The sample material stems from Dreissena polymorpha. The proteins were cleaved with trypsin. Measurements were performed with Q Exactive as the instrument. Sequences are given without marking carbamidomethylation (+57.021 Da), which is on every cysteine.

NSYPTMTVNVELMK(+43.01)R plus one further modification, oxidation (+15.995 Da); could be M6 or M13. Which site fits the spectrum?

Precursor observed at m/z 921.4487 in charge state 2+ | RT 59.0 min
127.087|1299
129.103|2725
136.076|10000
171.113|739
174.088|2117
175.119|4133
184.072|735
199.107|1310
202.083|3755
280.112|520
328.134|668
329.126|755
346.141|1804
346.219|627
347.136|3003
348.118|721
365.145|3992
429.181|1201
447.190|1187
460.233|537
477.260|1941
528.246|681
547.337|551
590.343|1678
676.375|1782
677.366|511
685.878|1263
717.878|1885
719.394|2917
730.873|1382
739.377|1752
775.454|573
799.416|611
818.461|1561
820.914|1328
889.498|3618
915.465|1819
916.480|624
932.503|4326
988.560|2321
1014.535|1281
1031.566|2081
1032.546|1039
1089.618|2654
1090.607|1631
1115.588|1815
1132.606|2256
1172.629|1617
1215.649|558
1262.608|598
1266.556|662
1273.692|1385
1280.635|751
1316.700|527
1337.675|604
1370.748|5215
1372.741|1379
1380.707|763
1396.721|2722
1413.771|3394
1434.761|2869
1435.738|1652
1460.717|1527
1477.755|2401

The location is M6: NSYPTM(+15.99)TVNVELMK(+43.01)R. The evidence from y5 at 719.394, y7 at 932.503 and y9 at 1132.606 fits M6 and not M13.

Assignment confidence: fairly confident
Fragment matches: imm Y at 136.076, internal-PT-CO at 171.113, a2 at 174.088, y1 at 175.119, b2-H2O at 184.072, internal-PT at 199.107, b2 at 202.083, internal-PTM(+15.99)-H2O at 328.134, internal-PTM(+15.99) at 346.141, y2 at 346.219, b3-H2O at 347.136, b3-NH3 at 348.118, b3 at 365.145, internal-PTM(+15.99)T at 447.190, y3-NH3 at 460.233, y3 at 477.260, y4 at 590.343, y5 at 719.394, y12-NH3++ at 730.873, y12++ at 739.377, y6 at 818.461, y13++ at 820.914, y7-NH3 at 915.465, y7 at 932.503, y8-NH3 at 1014.535, y8 at 1031.566, y9-NH3 at 1115.588, y9 at 1132.606, y10-CH4SO at 1215.649, y10-NH3 at 1262.608, y11-CH4SO at 1316.700, y11 at 1380.707, y12-NH3 at 1460.717, y12 at 1477.755